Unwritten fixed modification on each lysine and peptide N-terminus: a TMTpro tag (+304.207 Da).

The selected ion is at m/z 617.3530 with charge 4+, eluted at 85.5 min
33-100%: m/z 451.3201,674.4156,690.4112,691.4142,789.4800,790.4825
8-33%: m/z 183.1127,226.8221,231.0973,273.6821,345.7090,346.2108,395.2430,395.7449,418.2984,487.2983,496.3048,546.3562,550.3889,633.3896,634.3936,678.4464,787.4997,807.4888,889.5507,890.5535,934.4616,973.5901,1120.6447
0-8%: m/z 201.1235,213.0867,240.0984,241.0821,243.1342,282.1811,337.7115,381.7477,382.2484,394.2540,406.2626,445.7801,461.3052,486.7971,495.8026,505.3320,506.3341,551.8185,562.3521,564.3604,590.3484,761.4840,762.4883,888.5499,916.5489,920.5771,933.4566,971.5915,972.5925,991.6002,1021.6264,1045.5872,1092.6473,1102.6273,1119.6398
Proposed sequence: LQQIEEETGLTIEQVK 99%
Modifications: only the fixed ones | Calculated mass: 2465.3874 Da | Precursor mass error: -1.8 ppm | Matched intensity: 28% | Cleavages seen: 12 of 15 | Measured neutral mass: 2465.383 Da
Annotation:
451.3201  y1
789.4800  y4-H2O
674.4156  b3
418.2984  b1
546.3562  b2
550.3889  y2
807.4888  y4
395.2430  y4-H2O++
678.4464  y3
787.4997  b4
916.5489  b5
888.5499  a5
920.5771  y5
1021.6264  y6
1045.5872  b6

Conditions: Digestion was done with trypsin. Data acquired on Orbitrap Fusion Lumos.